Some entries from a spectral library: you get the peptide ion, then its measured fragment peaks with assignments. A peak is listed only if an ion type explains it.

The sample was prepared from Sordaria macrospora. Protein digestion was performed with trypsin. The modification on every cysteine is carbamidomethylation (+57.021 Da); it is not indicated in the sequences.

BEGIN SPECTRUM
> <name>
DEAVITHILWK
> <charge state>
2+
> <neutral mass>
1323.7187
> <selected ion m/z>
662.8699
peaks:
(102.055, 2) "immonium E"
(110.072, 5) "immonium H"
(129.102, 12) "y1-H2O"
(130.086, 8) "y1-NH3"
(143.118, 8) "internal-AV-CO"
(147.113, 18) "y1"
(159.091, 9) "immonium W"
(171.113, 5) "internal-AV"
(217.082, 34) "a2"
(239.114, 5) "internal-TH"
(245.077, 92) "b2"
(251.150, 2) "internal-HI"
(298.102, 3) "b3-H2O"
(316.114, 100) "b3"
(333.192, 16) "y2"
(352.198, 17) "internal-ITH"
(364.234, 4) "internal-HIL"
(387.188, 8) "a4"
(415.182, 21) "b4"
(446.277, 15) "y3"
(451.263, 2) "internal-VITH"
(465.282, 19) "internal-ITHI"
(559.365, 8) "y4"
(696.419, 11) "y5"
(766.378, 2) "b7"
(797.469, 26) "y6"
(879.457, 9) "b8"
(910.550, 19) "y7"
(992.537, 4) "b9"
END SPECTRUM
Certainty: 99%